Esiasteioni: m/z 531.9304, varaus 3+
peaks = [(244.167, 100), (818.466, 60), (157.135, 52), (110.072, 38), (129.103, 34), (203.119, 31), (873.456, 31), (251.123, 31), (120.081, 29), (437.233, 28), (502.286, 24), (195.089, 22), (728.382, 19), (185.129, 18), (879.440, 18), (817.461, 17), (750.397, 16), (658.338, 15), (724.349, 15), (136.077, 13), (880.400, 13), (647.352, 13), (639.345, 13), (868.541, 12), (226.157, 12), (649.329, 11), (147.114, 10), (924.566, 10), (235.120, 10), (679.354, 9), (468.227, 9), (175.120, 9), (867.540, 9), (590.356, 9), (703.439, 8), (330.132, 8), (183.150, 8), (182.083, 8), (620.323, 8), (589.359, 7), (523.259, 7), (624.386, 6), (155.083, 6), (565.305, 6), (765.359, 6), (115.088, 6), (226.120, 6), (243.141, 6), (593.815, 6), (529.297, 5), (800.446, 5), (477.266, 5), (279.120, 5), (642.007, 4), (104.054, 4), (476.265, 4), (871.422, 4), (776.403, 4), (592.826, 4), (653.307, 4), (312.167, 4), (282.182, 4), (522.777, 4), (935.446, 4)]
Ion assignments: 175.120 = y1, 203.119 = y3(2+), 502.286 = y4, 639.345 = y5, 776.403 = y6, 873.456 = y7, 437.233 = y7(2+), 529.297 = y9(2+), 593.815 = y10(2+), 658.338 = y11(2+), 279.120 = b2, 649.329 = y11-H2O(2+), 251.123 = a2, 282.182 = internal-ALP, 330.132 = internal-EEA, 104.054 = imm(M), 110.072 = imm(H), 120.081 = imm(F)
Peptide call: FMEEALPHHPVMR
Assignment confidence: 0.99
Modifications: none
Formula: C71H108N20O18S2
Calculated mass: 1592.7592 Da
Error: +6.4 ppm
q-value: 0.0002
Protein: Histidine kinase (C3Y92_01785, A0A4P6HXP9)
Position in protein: 189-201
Observed mass: 1592.769 Da
Order not shown by the fragments: F1-M2, A5-L6, V11-M12

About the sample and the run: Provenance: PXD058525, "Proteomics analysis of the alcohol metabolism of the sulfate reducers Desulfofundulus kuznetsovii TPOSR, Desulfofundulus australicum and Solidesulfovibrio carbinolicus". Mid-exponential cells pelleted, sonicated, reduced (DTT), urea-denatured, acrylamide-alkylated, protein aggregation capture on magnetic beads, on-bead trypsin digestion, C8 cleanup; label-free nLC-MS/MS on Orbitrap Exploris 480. Sample details: material: cells; genotype: wild type; treatment: electron donor: ethanol; dose: 20 mM; medium: sulfate basal medium with cobalt and vitamin B12; time: mid-exponential phase. Protein digestion was performed with trypsin. Fragmentation: HCD; instrument: Orbitrap Exploris 480.